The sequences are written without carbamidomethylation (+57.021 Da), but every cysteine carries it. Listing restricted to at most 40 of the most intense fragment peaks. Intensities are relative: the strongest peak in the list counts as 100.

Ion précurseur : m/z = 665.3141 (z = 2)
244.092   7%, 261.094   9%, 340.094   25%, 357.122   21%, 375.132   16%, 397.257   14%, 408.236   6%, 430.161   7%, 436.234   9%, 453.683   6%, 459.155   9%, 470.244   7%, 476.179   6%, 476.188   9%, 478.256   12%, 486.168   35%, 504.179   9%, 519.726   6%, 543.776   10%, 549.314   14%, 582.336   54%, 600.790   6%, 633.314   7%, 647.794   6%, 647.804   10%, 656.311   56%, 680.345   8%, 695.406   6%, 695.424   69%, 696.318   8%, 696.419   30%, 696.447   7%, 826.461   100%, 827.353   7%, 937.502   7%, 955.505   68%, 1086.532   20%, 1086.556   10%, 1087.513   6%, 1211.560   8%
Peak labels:
- y3, 397.257
- y5, 582.336
- y6, 695.424
- y7, 826.461
- y8, 955.505
- y8++, 478.256
- y9, 1086.532
- y9++, 543.776
- y10++, 600.790
- b2, 244.092
- b3, 375.132
- b4, 504.179
- y8-H2O, 937.502
- b3-H2O, 357.122
- b4-H2O, 486.168
- a4, 476.179
- precursor-H2O++, 656.311
First choice: ENMEMLNAHLK
Estimated confidence: near certain
PTMs: none | Bond coverage: 7 of 10 | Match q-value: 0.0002 | From protein: BAR domain-containing protein (NEF87_003839, A0ABY6HYC5) | Protein positions: 258-268 | Taxon: Candidatus Lokiarchaeum | Stretches of unproven order: N7-A8, H9-K11

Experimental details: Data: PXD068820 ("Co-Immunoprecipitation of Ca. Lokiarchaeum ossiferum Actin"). Source organism: Candidatus Lokiarchaeum ossiferum. Sample conditions: material: formaldehyde-crosslinked cell lysate; treatment: anti-Lokiactin antibody pull-down; extract: immunoprecipitation, on-bead digest. The enzyme used for digestion was trypsin. Source instrument: timsTOF HT.